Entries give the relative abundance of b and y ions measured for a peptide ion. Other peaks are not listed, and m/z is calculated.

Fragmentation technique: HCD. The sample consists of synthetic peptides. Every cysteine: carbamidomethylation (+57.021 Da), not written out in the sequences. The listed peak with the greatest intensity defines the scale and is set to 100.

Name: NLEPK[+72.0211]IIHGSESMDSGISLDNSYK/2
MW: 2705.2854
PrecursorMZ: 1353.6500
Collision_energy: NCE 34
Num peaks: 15
147.113 29 y1
228.134 91 b2
310.176 44 y2
357.177 74 b3
397.208 60 y3
511.251 81 y4
626.278 31 y5
739.362 37 y6
826.394 100 y7
913.897 36 y17 2+
996.500 33 y9
1083.532 79 y10
1175.565 52 y21 2+
1689.727 47 y16
1826.786 44 y17

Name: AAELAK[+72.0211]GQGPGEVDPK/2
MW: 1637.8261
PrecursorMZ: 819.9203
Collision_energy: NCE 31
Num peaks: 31
143.081 55 b2
147.113 12 y1
244.166 100 y2
272.124 54 b3
359.193 13 y3
385.208 35 b4
456.245 23 b5
458.261 12 y4
492.243 1 y10 2+
591.293 1 b12 2+
592.301 6 y11 2+
627.820 1 y12 2+
644.325 2 y6
656.361 10 b6
684.362 1 y13 2+
698.341 3 b14 2+
713.383 5 b7
741.378 29 y7
748.883 2 y14 2+
784.402 1 y15 2+
798.399 33 y8
841.441 6 b8
898.463 2 b9
926.458 6 y9
983.479 40 y10
1052.537 3 b11
1181.580 1 b12
1183.595 20 y11
1254.632 14 y12
1367.717 1 y13
1395.675 2 b14

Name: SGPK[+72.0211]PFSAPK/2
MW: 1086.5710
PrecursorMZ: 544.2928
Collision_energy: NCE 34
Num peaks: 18
145.061 6 b2
147.113 6 y1
242.114 5 b3
244.166 39 y2
315.203 6 y3
323.682 1 y6 2+
402.235 8 y4
423.740 2 y7 2+
442.230 7 b4
472.266 49 y8 2+
500.777 7 y9 2+
539.282 1 b5
549.303 3 y5
646.356 100 y6
844.420 1 b8
846.472 14 y7
943.525 10 y8
1000.546 1 y9

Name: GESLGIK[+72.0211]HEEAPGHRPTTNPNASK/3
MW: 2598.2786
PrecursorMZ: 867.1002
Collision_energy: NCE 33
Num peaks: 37
147.113 29 y1
187.071 43 b2
234.145 64 y2
274.103 66 b3
305.182 25 y3
387.187 31 b4
419.225 5 y4
444.209 37 b5
516.278 46 y5
557.293 15 b6
630.321 6 y6
688.855 36 y13 2+
724.374 19 y14 2+
757.409 9 b7
788.895 15 y15 2+
835.916 7 b15 2+
853.416 55 y16 2+
894.468 14 b8
921.946 100 y17 2+
929.469 22 y9
1022.004 70 y18 2+
1023.511 27 b9
1042.511 53 b19 2+
1085.570 6 y10
1091.038 8 b20 2+
1107.057 56 y20 2+
1148.059 18 b21 2+
1152.553 20 b10
1163.599 7 y21 2+
1183.578 11 b22 2+
1207.115 8 y22 2+
1223.590 21 b11
1227.094 6 b23 2+
1376.703 29 y13
1447.740 10 y14
1576.783 8 y15
1705.825 8 y16

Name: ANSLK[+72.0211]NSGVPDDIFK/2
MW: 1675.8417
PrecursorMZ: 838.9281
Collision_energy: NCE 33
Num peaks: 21
147.113 12 y1
186.087 14 b2
273.119 21 b3
294.181 32 y2
386.203 8 b4
407.265 7 y3
522.292 12 y4
586.320 4 b5
637.319 4 y5
700.362 1 b6
734.372 100 y6
746.388 42 y13 2+
787.394 1 b7
833.440 6 y7
890.462 18 y8
943.484 1 b9
977.494 24 y9
1091.537 34 y10
1291.653 20 y11
1404.737 3 y12
1491.769 3 y13

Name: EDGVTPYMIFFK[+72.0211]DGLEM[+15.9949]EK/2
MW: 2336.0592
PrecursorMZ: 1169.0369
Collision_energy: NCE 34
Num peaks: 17
147.113 22 y1
245.077 24 b2
276.155 19 y2
302.098 100 b3
401.167 25 b4
423.191 57 y3
502.214 19 b5
552.233 48 y4
665.317 17 y5
722.339 99 y6
837.366 78 y7
1037.482 58 y8
1184.550 63 y9
1331.619 90 y10
1444.703 32 y11
1575.743 22 y12
1835.859 30 y14

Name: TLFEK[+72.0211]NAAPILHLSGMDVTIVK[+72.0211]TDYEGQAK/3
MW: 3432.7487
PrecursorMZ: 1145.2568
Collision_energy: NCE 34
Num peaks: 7
147.113 92 y1
215.139 70 b2
403.230 48 y4
810.363 65 y7
885.435 45 y15 2+
911.411 100 y8
1210.595 66 y10

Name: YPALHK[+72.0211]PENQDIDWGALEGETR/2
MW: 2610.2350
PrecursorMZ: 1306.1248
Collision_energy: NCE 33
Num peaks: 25
175.119 12 y1
261.123 17 b2
276.167 25 y2
332.160 27 b3
445.245 8 b4
462.231 30 y4
582.303 40 b5
591.273 10 y5
704.357 5 y6
775.394 6 y7
782.420 62 b6
832.416 16 y8
1008.515 3 b8
1018.495 100 y9
1084.006 5 y18 2+
1122.558 3 b9
1133.522 12 y10
1224.593 5 y21 2+
1246.606 26 y11
1361.633 9 y12
1365.643 4 b11
1489.692 4 y13
1593.754 5 b13
1603.735 8 y14
1829.830 73 y16

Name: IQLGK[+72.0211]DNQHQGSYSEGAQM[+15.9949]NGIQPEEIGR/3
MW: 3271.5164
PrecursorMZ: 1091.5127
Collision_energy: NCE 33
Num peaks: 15
175.119 10 y1
232.140 16 y2
242.150 40 b2
345.224 18 y3
355.234 3 b3
474.267 11 y4
603.310 5 y5
700.362 100 y6
828.421 32 y7
941.505 6 y8
998.527 19 y9
1112.569 17 y10
1259.605 7 y11
1387.663 5 y12
1515.722 5 y14

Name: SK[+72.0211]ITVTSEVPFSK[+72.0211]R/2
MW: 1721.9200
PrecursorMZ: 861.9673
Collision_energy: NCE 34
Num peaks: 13
175.119 34 y1
288.155 100 b2
401.239 32 b3
462.267 5 y3
502.287 8 b4
706.388 75 y5
805.457 32 y6
934.499 15 y7
1021.531 37 y8
1122.579 96 y9
1221.647 29 y10
1322.695 73 y11
1435.779 32 y12

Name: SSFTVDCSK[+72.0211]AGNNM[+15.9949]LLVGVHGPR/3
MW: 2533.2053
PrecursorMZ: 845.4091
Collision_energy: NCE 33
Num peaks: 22
175.071 13 b2
175.119 16 y1
272.172 15 y2
322.140 12 b3
329.193 45 y3
423.187 24 b4
466.252 47 y4
547.811 4 y10 2+
565.320 8 y5
604.832 5 y11 2+
622.342 100 y6
690.364 5 y13 2+
721.410 77 y7
725.883 11 y14 2+
825.941 7 y15 2+
834.494 52 y8
947.578 35 y9
1094.614 8 y10
1208.657 7 y11
1322.700 6 y12
1379.721 23 y13
1450.758 14 y14

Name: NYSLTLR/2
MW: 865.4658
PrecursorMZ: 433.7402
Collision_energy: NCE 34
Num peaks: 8
175.119 51 y1
278.114 9 b2
288.203 13 y2
365.146 2 b3
389.251 32 y3
502.335 33 y4
589.367 100 y5
752.430 8 y6

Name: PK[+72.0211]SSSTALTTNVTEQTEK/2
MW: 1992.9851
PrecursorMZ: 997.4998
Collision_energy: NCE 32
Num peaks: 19
147.113 24 y1
276.155 29 y2
298.176 100 b2
377.203 26 y3
385.208 55 b3
472.240 33 b4
473.248 20 b9 2+
505.262 14 y4
525.259 10 y9 2+
630.328 12 b12 2+
632.325 40 y11 2+
634.304 53 y5
660.320 12 b6
735.352 85 y6
834.420 8 y7
844.441 12 b8
945.489 4 b9
1049.511 5 y9
1150.559 5 y10